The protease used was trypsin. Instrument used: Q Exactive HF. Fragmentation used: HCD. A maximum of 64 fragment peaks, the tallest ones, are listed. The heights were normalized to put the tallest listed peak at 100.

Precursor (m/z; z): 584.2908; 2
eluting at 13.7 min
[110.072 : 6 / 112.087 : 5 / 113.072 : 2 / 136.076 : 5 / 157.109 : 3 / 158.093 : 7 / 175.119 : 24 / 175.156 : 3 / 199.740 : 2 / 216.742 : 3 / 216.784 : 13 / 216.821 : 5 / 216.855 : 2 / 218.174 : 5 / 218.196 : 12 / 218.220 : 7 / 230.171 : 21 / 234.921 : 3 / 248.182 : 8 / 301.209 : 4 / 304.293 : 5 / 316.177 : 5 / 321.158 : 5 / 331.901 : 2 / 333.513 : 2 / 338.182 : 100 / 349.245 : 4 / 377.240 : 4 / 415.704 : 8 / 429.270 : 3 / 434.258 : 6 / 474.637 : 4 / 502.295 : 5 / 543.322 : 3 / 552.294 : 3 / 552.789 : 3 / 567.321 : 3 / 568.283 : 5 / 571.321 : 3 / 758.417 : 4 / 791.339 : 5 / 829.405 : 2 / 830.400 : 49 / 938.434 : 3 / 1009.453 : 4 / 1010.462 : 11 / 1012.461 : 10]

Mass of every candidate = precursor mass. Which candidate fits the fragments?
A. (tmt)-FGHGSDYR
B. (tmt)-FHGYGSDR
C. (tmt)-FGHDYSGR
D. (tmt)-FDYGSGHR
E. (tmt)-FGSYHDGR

Answer: A
Matched b and y ions: 8 for A, 4 for B, 5 for C, 3 for D and 4 for E.

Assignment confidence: 90%
Marked peaks:
110.07  imm H
112.09  imm R-NH3
136.08  imm Y
157.11  y1-H2O
158.09  y1-NH3
175.12  y1
230.17  intact tag
321.16  y2-NH3
338.18  y2
349.25  a1
377.24  b1
415.70  b6^2
434.26  b2
543.32  a3
571.32  b3
791.34  y7
830.40  b6